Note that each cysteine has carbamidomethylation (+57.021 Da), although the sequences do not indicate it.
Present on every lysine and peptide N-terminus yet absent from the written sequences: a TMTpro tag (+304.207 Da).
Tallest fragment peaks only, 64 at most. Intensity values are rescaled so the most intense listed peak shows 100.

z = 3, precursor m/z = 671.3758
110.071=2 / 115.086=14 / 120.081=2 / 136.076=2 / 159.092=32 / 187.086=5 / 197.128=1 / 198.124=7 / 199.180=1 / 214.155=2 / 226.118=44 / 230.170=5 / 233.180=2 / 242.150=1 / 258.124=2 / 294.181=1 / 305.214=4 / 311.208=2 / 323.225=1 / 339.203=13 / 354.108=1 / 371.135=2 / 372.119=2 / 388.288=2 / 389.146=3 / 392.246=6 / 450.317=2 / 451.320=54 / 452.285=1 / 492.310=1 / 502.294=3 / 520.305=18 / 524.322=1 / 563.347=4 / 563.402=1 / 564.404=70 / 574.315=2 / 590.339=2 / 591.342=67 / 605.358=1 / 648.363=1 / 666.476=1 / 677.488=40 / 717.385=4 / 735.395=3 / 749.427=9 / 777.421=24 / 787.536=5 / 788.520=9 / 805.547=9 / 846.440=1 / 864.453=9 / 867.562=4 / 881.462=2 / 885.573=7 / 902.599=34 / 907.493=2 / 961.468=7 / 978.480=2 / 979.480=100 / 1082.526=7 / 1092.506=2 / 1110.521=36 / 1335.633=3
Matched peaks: 451.32 y1 +K, 564.40 y2 +I, 677.49 y3 +I, 805.55 y4 +Q, 902.60 y5 +P, 392.25 b1 +S, 520.31 b2 +Q, 591.34 b3 +A, 777.42 b4 +W, 864.45 b5 +S, 979.48 b6 +D, 1110.52 b7 +M, 1335.63 b9 +PQ, 787.54 y4-H2O, 788.52 y4-NH3, 885.57 y5-NH3, 502.29 b2-H2O, 574.32 b3-NH3, 846.44 b5-H2O, 961.47 b6-H2O, 1092.51 b7-H2O, 492.31 a2, 563.35 a3, 749.43 a4, 1082.53 a7, 198.12 internal PQ-CO, 214.16 internal QI-CO, 226.12 internal PQ, 242.15 internal QI, 258.12 internal AW, 339.20 internal PQI, 371.14 internal WSD-H2O, 389.15 internal WSD, 452.29 internal PQII, 159.09 Imm-W, 305.21 cleaved tag
First choice: SQAWSDMPQIIK
Conf.: almost certain
Modified residues: only the fixed ones; Calculated mass: 2011.1058 Da; Bond coverage: 11 of 11; Neutral mass: 2011.106 Da; Residues the ladder does not order: none

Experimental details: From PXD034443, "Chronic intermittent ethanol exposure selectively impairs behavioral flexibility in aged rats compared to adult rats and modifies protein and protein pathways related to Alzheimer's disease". Sample species: Rattus norvegicus. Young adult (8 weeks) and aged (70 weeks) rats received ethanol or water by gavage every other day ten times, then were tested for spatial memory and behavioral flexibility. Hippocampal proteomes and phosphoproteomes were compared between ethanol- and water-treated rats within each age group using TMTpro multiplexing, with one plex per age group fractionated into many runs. Experimental condition: material: hippocampus; time: young adult (8 weeks old at start); tmt mix: ethanol gavage and water gavage rats; fraction: 8. Proteins were subjected to digestion with trypsin. Instrument: Q Exactive HF.